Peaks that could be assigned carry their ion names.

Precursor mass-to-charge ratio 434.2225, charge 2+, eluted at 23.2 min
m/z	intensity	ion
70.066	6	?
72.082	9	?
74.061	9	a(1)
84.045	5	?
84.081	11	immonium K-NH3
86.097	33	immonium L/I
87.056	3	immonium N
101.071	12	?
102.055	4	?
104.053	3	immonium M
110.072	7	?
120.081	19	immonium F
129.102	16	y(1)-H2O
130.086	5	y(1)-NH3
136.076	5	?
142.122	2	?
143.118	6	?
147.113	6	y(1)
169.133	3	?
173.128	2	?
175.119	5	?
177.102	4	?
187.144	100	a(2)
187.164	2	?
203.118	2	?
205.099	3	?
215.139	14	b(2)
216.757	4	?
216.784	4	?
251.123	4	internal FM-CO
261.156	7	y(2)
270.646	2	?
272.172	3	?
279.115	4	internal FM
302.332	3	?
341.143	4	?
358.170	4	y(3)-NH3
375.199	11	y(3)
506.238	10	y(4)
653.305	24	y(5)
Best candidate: TLFMNNK
Chance of being right: 99%
Elemental formula: C38H62N10O11S; Matched intensity: 74%; Source protein: LSU ribosomal protein L32E (QR46_3723, A0A132NQB2); Location: 92-98; Observed mass: 866.430 Da; Residues whose order the peaks leave open: T1-L2

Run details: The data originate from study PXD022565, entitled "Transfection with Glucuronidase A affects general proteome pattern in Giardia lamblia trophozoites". Sample origin: Giardia duodenalis assemblage B. Sample details: strain: WBC6; material: trophozoites; genotype: wild type (untransfected); medium: modified TYI-S-33. The digestion used trypsin. Instrument used: Q Exactive HF. Fragmentation used: HCD.